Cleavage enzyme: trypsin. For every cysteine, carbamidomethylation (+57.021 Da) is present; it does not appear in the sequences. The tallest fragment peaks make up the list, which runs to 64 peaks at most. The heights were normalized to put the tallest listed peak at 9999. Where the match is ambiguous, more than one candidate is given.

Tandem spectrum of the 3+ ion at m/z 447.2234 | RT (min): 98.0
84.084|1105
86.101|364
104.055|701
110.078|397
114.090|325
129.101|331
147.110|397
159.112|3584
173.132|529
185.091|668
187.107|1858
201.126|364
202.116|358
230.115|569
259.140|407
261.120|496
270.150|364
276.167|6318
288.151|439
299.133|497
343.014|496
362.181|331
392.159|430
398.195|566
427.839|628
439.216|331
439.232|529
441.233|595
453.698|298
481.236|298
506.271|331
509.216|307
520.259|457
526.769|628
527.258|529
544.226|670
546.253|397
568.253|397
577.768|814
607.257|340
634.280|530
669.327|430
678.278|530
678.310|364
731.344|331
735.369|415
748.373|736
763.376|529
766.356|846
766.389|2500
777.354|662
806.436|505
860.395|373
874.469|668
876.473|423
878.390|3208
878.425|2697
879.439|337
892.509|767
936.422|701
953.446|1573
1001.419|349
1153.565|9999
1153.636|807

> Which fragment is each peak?
| m/z | ion |
|---|---|
| 276.167 | y_2 |
| 634.280 | y_5 |
| 953.446 | y_7 |
| 526.769 | y_8++ |
| 1153.565 | y_9 |
| 187.107 | b_2 |
| 288.151 | b_3 |
| 259.140 | y_2-NH3 |
| 936.422 | y_7-NH3 |
| 270.150 | b_3-H2O |
| 159.112 | a_2 |

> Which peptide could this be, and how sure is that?
SVTVYRNEDTR [99%]